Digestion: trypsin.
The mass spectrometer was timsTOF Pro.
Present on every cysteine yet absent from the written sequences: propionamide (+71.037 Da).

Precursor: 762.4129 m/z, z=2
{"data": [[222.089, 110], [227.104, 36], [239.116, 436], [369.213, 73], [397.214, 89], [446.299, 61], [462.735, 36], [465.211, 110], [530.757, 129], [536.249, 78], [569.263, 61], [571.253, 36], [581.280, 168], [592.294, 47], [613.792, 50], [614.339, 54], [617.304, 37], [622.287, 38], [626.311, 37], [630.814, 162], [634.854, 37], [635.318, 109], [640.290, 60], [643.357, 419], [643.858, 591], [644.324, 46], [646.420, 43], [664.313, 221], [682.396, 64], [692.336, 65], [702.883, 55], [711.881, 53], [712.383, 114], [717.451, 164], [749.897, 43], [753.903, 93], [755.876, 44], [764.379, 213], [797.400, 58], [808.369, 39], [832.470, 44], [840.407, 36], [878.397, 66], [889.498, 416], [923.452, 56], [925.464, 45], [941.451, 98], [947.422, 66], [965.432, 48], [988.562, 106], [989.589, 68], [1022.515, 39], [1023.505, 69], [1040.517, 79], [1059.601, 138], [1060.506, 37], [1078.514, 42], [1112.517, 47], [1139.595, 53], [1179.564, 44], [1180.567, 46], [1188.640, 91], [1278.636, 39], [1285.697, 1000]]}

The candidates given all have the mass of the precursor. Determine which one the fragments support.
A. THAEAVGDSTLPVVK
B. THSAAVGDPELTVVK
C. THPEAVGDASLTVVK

The answer is C. How many b and y ions match? 6 for A, 9 for B and 21 for C.

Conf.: 99%
Annotated peaks: y4 446.299, y6 646.420, y7 717.451, y8 832.470, y9 889.498, y10 988.562, y11 1059.601, y12 1188.640, y13 1285.697, y13 2+ 643.357, y14 2+ 711.881, b2 239.116, b4 465.211, b5 536.249, b6 635.318, b7 692.336, b9 878.397, b10 965.432, b11 1078.514, b12 1179.564, b13 1278.636, y14-H2O 2+ 702.883, b6-H2O 617.304, b10-H2O 947.422, b11-H2O 1060.506, b11-H2O 2+ 530.757, b12-H2O 2+ 581.280, b13-H2O 2+ 630.814, prec-NH3 2+ 753.903, int PE 227.104, y13 2+ iso1 643.858, b12 iso1 1180.567